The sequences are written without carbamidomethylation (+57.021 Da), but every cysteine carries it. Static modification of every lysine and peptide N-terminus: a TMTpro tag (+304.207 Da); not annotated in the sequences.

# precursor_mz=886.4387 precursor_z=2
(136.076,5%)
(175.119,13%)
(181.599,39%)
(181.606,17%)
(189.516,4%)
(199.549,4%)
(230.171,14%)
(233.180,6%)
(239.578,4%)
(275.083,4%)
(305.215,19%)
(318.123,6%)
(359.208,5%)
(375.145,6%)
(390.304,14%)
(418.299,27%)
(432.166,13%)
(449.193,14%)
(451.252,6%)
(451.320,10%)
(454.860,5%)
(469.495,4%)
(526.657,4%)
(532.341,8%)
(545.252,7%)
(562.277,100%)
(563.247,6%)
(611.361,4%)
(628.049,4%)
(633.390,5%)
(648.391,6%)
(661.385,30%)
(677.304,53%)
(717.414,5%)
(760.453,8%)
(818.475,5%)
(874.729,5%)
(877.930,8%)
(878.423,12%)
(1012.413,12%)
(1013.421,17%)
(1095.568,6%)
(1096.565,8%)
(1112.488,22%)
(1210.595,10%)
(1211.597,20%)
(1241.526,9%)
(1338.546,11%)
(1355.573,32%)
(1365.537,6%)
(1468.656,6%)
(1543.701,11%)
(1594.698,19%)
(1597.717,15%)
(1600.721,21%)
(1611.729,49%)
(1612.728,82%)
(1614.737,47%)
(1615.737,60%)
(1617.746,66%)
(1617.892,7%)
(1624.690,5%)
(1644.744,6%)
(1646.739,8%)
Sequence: LNEVGYDDIGGCR
Estimated probability: 0.99
Chemical formula: C68[13C]7H119N19[15N]2O26S | Precursor error: +5.5 ppm | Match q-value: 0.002 | Species: Mus musculus | Measured neutral mass: 1770.863 Da | Specificity: one end was not made by the enzyme | Order not shown by the fragments: G5-D7, G10-C12
Peak labels: 136.076 -> imm Y; 175.119 -> y1; 275.083 -> int. GGC; 305.215 -> intact tag; 318.123 -> y2-17; 375.145 -> y3-17; 390.304 -> a1; 418.299 -> b1; 432.166 -> y4-17; 449.193 -> y4; 532.341 -> b2; 545.252 -> y5-17; 562.277 -> y5; 633.390 -> a3; 661.385 -> b3; 677.304 -> y6; 760.453 -> b4; 877.930 -> precursor-17^2; 1012.413 -> y9; 1095.568 -> b7; 1096.565 -> b7 iso1; 1210.595 -> b8

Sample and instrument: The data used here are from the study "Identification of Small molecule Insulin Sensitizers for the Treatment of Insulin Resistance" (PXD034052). The material is from Mus musculus. Sample conditions: multiplex: pooled TMTpro-16plex channels of mixed experimental conditions. Protease: trypsin. Fragmentation: HCD; instrument: Orbitrap Eclipse.